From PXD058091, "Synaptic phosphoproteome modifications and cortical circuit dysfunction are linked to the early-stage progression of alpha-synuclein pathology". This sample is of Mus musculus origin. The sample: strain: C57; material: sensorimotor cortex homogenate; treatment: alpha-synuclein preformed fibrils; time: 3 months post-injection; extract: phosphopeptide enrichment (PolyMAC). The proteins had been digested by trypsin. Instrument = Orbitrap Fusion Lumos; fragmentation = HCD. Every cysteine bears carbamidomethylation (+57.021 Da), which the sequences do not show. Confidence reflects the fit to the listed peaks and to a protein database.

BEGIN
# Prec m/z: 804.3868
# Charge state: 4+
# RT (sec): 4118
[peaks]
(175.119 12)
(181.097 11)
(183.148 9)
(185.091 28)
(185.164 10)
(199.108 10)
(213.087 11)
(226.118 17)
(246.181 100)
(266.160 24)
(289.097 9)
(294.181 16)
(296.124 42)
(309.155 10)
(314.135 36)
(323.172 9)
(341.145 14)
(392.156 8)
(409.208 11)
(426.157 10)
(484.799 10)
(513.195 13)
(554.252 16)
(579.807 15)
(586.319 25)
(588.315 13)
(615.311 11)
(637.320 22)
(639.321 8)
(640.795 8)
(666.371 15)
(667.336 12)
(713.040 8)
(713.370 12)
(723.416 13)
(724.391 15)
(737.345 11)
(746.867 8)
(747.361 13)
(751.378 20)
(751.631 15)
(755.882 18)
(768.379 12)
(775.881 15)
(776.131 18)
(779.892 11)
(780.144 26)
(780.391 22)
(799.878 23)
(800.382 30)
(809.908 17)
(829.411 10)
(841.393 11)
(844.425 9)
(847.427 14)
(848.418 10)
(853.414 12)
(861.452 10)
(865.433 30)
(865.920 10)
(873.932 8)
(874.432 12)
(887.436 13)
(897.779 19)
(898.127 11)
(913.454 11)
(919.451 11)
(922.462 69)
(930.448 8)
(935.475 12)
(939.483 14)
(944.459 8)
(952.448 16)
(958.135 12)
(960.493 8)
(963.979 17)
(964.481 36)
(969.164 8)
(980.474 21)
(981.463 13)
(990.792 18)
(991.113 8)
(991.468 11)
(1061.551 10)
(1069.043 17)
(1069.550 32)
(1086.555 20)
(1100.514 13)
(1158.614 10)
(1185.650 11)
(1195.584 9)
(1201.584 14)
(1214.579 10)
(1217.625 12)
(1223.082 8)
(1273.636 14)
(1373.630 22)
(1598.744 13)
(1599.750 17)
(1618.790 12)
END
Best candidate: DPTLCQHKPLT(ph)PQGDDFSELRIPAGDVK (0.90)
Precursor error: +0.5 ppm | Backbone bonds with an ion: 9 of 27 | From protein: Ubiquitin carboxyl-terminal hydrolase 32 (Usp32, F8VPZ3) | Residues: 1316-1343 | Protein's organism: Mus musculus | Order not fixed by the main ion series: D1-P2, L4-T11, G14-D16, F17-E19, L20-I22, P23-D26, V27-K28
Fragment assignments:
246.181	y2
922.462	y17^2
296.124	b3-18
314.135	b3
964.481	y18-98^2+i
1069.550	y20-98^2+i
185.091	a2
780.144	parent-98^4+i
586.319	y6
799.878	parent-18^4
780.391	parent-98^4+2i
637.320	b11-98^2
226.118	int. PAG
963.979	y18-98^2
1069.043	y20-98^2
809.908	y15^2
554.252	int. CQHK
666.371	y12^2
341.145	int. PAGD
1273.636	b11-98
513.195	int. PQGDD
874.432	y16^2+i
213.087	b2
615.311	y17^3
779.892	parent-98^4
409.208	b4-18
913.454	y17-18^2
426.157	int. CQH
484.799	y9^2
392.156	int. PLT(ph)
873.932	y16^2